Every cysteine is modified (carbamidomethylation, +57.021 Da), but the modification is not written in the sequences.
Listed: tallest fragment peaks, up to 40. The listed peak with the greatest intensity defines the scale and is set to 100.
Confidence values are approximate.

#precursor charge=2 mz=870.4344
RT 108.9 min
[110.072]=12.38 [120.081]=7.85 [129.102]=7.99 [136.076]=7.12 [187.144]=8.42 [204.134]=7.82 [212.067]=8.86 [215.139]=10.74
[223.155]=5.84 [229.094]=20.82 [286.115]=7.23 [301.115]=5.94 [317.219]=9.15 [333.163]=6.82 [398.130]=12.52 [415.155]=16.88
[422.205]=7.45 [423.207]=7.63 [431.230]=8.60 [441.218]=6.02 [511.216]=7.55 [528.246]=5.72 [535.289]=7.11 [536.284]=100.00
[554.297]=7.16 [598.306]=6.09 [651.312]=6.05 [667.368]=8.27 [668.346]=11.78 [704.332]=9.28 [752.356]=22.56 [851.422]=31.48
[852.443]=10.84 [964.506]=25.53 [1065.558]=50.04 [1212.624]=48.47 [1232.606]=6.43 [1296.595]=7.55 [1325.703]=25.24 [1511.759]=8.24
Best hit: NNGELFTLVTDPTYR, 99%
Modifications: none
Calculated mass: 1738.8526 Da
Mass error: +0.9 ppm
Bond coverage: 10 of 14
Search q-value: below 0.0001
Precursor neutral mass: 1738.854 Da
Interpreted peaks: 536.284 (y4), 651.312 (y5), 752.356 (y6), 851.422 (y7), 964.506 (y8), 1065.558 (y9), 1212.624 (y10), 1325.703 (y11), 1511.759 (y13), 229.094 (b2), 286.115 (b3), 415.155 (b4), 528.246 (b5), 422.205 (y3-NH3), 598.306 (y10-NH3++), 212.067 (b2-NH3), 398.130 (b4-NH3), 511.216 (b5-NH3), 187.144 (TL-CO internal), 215.139 (TL internal), 301.115 (NGE internal), 120.081 (Imm-F), 136.076 (Imm-Y)

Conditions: The proteins were cleaved with trypsin. Fragmented by HCD.